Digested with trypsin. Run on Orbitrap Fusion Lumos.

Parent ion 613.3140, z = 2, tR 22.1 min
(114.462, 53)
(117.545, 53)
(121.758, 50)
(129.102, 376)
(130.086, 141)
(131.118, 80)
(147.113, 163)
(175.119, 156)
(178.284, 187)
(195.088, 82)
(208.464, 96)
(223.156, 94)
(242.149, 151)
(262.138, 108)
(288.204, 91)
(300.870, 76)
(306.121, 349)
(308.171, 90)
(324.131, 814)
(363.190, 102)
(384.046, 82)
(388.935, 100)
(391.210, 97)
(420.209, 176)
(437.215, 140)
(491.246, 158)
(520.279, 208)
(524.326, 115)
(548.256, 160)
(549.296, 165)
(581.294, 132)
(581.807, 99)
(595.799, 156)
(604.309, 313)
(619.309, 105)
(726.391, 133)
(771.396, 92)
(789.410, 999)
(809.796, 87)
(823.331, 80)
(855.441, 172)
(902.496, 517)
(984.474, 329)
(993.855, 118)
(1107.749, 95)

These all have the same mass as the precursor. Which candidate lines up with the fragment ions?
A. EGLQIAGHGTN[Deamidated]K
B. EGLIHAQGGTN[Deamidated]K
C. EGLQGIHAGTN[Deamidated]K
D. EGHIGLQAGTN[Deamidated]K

D, that is, EGHIGLQAGTN[Deamidated]K. Matched b and y ions stand at 5 for A, 5 for B, 6 for C and 11 for D.

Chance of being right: 99%
Labelled peaks: y1-H2O = 129.102; y1-NH3 = 130.086; y1 = 147.113; int GH = 195.088; int LQ = 242.149; y2 = 262.138; b3-H2O = 306.121; int GHI = 308.171; b3 = 324.131; y3 = 363.190; y4 = 420.209; b4 = 437.215; y5 = 491.246; y10^2+ = 520.279; parent-H2O^2+ = 604.309; y6 = 619.309; y8-H2O = 771.396; y8 = 789.410; y9 = 902.496